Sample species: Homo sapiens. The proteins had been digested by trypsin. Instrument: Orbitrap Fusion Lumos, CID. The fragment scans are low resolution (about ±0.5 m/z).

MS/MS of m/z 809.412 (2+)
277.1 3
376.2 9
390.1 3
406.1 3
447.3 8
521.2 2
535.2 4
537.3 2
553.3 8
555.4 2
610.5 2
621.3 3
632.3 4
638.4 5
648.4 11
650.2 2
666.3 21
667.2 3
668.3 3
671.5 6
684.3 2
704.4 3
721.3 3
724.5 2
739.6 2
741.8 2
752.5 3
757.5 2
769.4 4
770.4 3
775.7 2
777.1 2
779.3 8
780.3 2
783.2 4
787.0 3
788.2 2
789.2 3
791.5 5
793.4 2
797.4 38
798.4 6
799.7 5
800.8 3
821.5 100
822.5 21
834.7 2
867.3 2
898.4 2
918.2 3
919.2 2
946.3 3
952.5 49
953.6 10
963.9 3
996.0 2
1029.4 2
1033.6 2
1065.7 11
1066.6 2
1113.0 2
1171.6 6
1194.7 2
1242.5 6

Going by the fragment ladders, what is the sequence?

Precursor: m/z 809.412; charge: 2+; neutral mass: 1616.809 Da.

y series, read from the C-terminus, beginning at water plus a proton (19.018):
y1 376.2: +357.2 = K(+229.16)
y2 447.3: +71.1 = A
y3 610.5: +163.2 = Y
y4 724.5: +114.0 = N
y5 821.5: +97.0 = P
y6 952.5: +131.0 = M
y7 1065.7: +113.2 = L/I
y8 1194.7: +129.0 = E
Spacing between the final y ion and MH+: 423.1 = a gap, left open

b series, N-terminal end first, starting from the mass of a proton (1.007):
b2 277.1: +276.1 = a gap, perhaps E + F, or E + M(+15.99), or L/I + Y
b4 553.3: +276.2 = a gap, perhaps E + F, or E + M(+15.99), or L/I + Y
b5 666.3: +113.0 = L/I
b6 797.4: +131.1 = M
b(n) 1171.6: +374.2 = a gap, left open
b(n) 1242.5: +70.9 = A
Subtract the last b ion from the whole peptide (MH+, less water): 357.3 = K(+229.16)

The complement of y 1194.7 lies 147.0 from b 277.1: F

These steps get as far as (276.1 Da)FELMPNYAK(tmt), leaving the gaps open. Any L could be I.

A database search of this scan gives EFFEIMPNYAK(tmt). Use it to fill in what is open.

EF weighs 276.111, for the gap of 276.1.
The whole peptide comes to 1616.811 Da, against 1616.809 measured.

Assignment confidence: confident
Labelled peaks: 376.2 y1 | 447.3 y2 | 610.5 y3 | 724.5 y4 | 821.5 y5 | 952.5 y6 | 1065.7 y7 | 1194.7 y8 | 277.1 b2 | 553.3 b4 | 666.3 b5 | 797.4 b6 | 1171.6 b9 | 1242.5 b10 | 406.1 b3-H2O | 535.2 b4-H2O | 648.4 b5-H2O | 779.3 b6-H2O | 769.4 a6 | 667.2 b5 isotope | 780.3 b6-H2O isotope | 798.4 b6 isotope | 822.5 y5 isotope | 953.6 y6 isotope | 1066.6 y7 isotope